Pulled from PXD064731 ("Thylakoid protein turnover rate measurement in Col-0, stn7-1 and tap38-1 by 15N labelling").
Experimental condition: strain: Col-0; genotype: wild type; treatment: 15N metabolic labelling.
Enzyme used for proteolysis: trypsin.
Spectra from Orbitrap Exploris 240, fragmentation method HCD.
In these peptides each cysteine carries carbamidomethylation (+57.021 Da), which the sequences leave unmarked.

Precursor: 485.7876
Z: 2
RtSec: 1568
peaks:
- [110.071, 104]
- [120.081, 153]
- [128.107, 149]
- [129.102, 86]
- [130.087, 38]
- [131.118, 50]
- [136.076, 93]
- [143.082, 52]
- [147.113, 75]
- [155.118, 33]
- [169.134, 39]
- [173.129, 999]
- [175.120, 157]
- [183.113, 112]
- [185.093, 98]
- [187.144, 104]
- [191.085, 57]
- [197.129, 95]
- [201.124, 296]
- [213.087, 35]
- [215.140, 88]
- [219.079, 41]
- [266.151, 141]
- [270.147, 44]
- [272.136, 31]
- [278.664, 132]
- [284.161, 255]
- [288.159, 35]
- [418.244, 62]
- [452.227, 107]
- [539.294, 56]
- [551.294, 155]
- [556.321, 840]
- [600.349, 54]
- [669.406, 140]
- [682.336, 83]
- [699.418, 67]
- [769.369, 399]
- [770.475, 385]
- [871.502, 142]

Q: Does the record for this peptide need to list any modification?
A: No reportable modification.

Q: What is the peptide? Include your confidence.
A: VTTLPNGLR, probability 99%

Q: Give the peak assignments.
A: 173.129: a(2), 175.120: y(1), 183.113: b(2)-H2O, 187.144: TL-CO internal, 197.129: TL-H2O internal, 201.124: b(2), 215.140: TL internal, 278.664: y(5)^2, 284.161: b(3)-H2O, 539.294: y(5)-NH3, 556.321: y(5), 669.406: y(6), 871.502: y(8)